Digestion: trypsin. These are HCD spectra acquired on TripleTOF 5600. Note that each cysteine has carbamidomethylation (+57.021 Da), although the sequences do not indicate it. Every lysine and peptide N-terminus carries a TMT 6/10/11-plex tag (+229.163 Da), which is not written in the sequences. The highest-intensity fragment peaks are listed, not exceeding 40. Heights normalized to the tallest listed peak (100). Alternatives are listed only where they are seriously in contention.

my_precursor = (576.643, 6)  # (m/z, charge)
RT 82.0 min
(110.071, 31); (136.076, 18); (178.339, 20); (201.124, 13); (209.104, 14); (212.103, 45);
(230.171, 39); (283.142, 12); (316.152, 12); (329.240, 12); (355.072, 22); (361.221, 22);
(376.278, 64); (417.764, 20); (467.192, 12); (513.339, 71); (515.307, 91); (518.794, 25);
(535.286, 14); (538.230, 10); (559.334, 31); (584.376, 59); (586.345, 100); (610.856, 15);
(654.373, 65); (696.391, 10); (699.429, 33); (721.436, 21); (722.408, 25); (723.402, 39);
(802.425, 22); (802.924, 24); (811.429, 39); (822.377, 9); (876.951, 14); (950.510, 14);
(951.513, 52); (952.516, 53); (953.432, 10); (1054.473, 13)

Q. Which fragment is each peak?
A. 376.278 y1, 513.339 y2, 584.376 y3, 721.436 y4, 361.221 y4++, 417.764 y5++, 518.794 y7++, 610.856 y9++, 654.373 y10++, 329.240 b1, 515.307 b3, 586.345 b4, 699.429 b5, 811.429 b14++, 876.951 b15++, 802.425 b14-H2O++, 201.124 internal-LS, 209.104 internal-AH, 212.103 internal-PN, 283.142 internal-PNA, 316.152 internal-LSD, 467.192 internal-HVDD, 110.071 immonium H, 230.171 cleaved tag, 802.924 b14-H2O++ 13C

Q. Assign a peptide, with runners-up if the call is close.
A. VADALTNAVAHVDDMPNALSALSDLHAHK, 0.99

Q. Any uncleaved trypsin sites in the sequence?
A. None.